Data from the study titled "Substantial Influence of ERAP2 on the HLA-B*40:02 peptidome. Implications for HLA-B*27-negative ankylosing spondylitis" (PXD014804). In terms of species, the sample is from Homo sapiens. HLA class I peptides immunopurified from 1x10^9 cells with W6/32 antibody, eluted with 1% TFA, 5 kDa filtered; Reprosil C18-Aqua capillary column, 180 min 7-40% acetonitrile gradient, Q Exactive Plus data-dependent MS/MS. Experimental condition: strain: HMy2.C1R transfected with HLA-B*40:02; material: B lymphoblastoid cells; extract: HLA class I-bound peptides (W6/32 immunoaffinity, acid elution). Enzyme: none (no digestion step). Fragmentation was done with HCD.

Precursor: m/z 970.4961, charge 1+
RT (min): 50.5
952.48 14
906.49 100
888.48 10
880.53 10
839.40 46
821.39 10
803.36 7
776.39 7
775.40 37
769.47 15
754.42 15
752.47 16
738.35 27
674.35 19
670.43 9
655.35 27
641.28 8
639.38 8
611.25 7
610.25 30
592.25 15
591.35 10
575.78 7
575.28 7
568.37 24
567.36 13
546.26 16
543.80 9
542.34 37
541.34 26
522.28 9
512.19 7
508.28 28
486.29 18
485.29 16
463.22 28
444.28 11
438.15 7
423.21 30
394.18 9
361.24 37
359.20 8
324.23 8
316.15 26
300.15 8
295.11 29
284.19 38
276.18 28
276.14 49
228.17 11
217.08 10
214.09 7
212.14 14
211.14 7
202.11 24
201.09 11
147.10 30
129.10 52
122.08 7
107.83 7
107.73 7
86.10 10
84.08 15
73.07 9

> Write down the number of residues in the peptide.
8 residues in total.

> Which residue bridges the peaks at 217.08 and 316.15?
Gap 99.07: valine (V), residue mass 99.07.

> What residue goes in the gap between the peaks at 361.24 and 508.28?
It works out to 147.04, which fits methionine (M) with oxidation (residue mass 147.04).

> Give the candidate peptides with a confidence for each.
SEVFM(ox)KTL
Conf.: 99%

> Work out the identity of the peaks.
parent-CH4SO at 906.49 | b7 at 839.40 | y3 at 361.24 | b7-CH4SO at 775.40 | internal FM(ox)K at 423.21 | b5 at 610.25 | y4 at 508.28 | b4 at 463.22 | y5 at 655.35 | b6 at 738.35 | b3 at 316.15 | b6-CH4SO at 674.35 | b5-CH4SO at 546.26 | y6 at 754.42 | b5-H2O at 592.25 | imm. K-NH3 at 84.08 | parent-H2O at 952.48 | y4-CH4SO at 444.28 | b2 at 217.08 | imm. L/I at 86.10 | b7-H2O at 821.39 | y5-CH4SO at 591.35 | internal VFM(ox)K at 522.28 | internal VFM(ox) at 394.18

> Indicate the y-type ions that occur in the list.
y3, y4, y5 and y6.

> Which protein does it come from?
DNA-directed RNA polymerase II subunit RPB4 (POLR2D, O15514), residues 58 to 65.

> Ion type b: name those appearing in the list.
b2, b3, b4, b5, b6 and b7.